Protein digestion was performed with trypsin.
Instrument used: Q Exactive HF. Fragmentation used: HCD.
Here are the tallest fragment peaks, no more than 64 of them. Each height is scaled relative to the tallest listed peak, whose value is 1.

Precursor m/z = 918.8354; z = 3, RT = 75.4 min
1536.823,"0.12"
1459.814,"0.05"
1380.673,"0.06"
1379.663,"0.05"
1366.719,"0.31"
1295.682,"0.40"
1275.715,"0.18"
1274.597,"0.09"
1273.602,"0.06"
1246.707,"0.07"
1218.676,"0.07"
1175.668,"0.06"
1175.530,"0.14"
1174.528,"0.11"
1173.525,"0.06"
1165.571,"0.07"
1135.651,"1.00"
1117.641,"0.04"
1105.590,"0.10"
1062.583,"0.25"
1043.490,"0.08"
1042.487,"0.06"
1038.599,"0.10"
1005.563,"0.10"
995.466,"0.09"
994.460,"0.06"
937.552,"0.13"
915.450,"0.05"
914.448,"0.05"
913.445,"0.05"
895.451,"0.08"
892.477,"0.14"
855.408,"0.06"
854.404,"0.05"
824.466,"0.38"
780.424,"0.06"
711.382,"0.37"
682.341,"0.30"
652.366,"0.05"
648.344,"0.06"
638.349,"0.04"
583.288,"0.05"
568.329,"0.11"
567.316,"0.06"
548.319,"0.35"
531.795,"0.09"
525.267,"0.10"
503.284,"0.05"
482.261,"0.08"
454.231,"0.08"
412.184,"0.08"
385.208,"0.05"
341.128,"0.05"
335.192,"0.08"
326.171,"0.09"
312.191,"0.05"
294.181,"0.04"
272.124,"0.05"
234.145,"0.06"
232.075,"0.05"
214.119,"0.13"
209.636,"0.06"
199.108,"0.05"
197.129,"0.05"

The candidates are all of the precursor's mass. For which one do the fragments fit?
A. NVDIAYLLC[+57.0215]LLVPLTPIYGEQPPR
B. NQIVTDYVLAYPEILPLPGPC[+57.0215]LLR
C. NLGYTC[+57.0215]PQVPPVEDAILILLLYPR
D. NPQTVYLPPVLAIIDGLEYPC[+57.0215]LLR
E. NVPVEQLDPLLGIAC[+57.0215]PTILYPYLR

Choice E (NVPVEQLDPLLGIAC[+57.0215]PTILYPYLR).

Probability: 99%
Ions assigned: 197.129 int(VP), 199.108 int(PT), 214.119 b2, 232.075 int(AC[+57.0215]), 294.181 int(PTI-H2O), 312.191 int(PTI), 326.171 int(PVE), 454.231 int(PVEQ), 548.319 y4, 567.316 int(PVEQL), 568.329 y9++, 648.344 y10++, 682.341 int(PVEQLD), 711.382 y5, 780.424 b7, 824.466 y6, 895.451 b8, 937.552 y7, 1038.599 y8, 1105.590 b10, 1117.641 y9-H2O, 1135.651 y9, 1218.676 b11, 1295.682 y10, 1366.719 y11, 1459.814 b14, 1536.823 y13